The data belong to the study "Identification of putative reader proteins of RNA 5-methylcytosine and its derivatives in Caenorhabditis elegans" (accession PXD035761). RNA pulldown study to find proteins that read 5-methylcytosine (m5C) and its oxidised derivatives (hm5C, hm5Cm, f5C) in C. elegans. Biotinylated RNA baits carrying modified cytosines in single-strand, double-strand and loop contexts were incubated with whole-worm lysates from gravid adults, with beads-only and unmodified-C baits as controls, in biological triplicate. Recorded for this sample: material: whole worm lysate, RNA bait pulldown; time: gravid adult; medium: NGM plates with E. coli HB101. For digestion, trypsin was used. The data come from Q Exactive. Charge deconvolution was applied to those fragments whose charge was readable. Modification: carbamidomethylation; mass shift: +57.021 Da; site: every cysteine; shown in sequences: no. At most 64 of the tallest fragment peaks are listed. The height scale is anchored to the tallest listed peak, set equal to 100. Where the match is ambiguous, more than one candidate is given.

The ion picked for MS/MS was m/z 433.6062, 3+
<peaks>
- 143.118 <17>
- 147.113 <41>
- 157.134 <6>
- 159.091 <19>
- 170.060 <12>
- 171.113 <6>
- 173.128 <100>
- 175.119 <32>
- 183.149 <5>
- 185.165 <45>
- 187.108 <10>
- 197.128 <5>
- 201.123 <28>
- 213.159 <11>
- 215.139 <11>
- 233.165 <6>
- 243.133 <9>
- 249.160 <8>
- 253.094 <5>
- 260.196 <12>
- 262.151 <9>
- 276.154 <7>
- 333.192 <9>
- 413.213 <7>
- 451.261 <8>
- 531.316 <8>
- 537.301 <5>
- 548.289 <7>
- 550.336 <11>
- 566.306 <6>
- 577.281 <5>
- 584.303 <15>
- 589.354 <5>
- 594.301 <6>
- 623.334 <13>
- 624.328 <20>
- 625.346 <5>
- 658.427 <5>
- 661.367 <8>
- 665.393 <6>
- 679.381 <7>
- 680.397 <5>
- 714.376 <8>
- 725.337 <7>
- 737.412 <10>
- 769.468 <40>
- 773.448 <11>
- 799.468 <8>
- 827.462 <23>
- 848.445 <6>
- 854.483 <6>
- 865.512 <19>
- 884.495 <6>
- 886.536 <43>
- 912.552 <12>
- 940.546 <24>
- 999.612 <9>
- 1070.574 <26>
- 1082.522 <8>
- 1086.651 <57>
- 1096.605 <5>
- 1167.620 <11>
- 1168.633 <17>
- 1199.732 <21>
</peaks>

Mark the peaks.
147.113 y1 +K | 260.196 y2 +L | 658.427 y5 +REL | 773.448 y6 +D | 886.536 y7 +L | 999.612 y8 +I | 1086.651 y9 +S | 1199.732 y10 +L | 213.159 b2 +VL | 185.165 a2

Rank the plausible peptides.
#1 VLSILDRELLK [0.99]